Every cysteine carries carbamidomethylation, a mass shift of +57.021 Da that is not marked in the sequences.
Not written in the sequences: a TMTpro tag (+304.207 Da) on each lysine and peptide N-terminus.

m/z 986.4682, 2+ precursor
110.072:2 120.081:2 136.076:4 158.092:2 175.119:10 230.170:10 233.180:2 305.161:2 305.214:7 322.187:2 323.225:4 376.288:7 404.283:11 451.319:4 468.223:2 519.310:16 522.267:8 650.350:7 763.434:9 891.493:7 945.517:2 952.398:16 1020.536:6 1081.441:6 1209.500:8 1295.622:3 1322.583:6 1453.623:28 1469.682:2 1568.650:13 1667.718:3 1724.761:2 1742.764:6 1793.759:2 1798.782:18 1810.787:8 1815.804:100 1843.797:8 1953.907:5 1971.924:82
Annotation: imm F (120.081); imm Y (136.076); y1-NH3 (158.092); y1 (175.119); y2-NH3 (305.161); intact tag (305.214); y2 (322.187); a1 (376.288); b1 (404.283); y3-NH3 (468.223); b2 (519.310); b3 (650.350); b4 (763.434); b5 (891.493); y7 (952.398); b6 (1020.536); y8 (1081.441); y9 (1209.500); y10 (1322.583); y11 (1453.623); b10-H2O (1469.682); y12 (1568.650); precursor (1971.924)
Peptide call: VDMLQEGCSYYFR (99%)
Modifications: only the fixed ones | Molecular formula: C81[13C]7H131N19[15N]2O26S2 | Error: +1.4 ppm | Intensity explained: 58% | Bonds covered: 8 of 12 | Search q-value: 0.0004 | From protein: Titin (TTN, A0A9F5I8Y1) | Residues: 21306-21318 | Protein's organism: Python bivittatus | Neutral mass: 1970.922 Da

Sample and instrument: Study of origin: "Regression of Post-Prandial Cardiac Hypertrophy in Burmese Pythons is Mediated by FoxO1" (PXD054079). Species sampled: Python bivittatus. Recorded for this sample: material: heart ventricle tissue; mixed: pooled feeding timepoints (TMT multiplex). The peptides result from digestion with trypsin. Source instrument: Q Exactive HF-X. Fragments with a clear isotope pattern were recalculated as singly charged ions.